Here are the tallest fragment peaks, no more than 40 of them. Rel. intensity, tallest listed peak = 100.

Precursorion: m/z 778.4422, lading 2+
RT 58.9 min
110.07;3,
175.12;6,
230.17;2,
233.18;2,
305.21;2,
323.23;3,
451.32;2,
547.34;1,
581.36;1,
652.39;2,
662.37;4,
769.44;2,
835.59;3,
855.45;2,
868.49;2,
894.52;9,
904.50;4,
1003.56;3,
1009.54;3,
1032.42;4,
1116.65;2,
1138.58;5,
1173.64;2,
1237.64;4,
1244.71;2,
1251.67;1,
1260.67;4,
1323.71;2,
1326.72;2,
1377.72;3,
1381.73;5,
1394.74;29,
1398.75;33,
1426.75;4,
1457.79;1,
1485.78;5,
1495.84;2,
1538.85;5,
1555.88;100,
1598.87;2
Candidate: [TMTpro]-LEDLEVIQHR
Assignment confidence: 0.99
PTMs: a TMTpro tag on the N-terminus; Theoretical neutral mass: 1554.8690 Da; Matched intensity: 54%; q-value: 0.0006; From protein: Spectrin beta chain (Sptbn1, A6JQC5); Organism: Rattus norvegicus
Assigned peaks: {"1555.88": "precursor", "894.52": "y7", "175.12": "y1", "1138.58": "y9", "662.37": "b3", "904.50": "b5", "110.07": "imm(H)", "1003.56": "b6", "1009.54": "y8", "652.39": "y5", "1116.65": "b7", "305.21": "intact tag", "1244.71": "b8", "769.44": "precursor-H2O++", "547.34": "b2"}

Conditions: Sample from Rattus norvegicus. Recorded for this sample: material: hippocampus; time: aged (70 weeks old at start); tmt mix: ethanol gavage and water gavage rats; fraction: 19. Proteins were digested with trypsin. What were the spectra measured on? Q Exactive HF.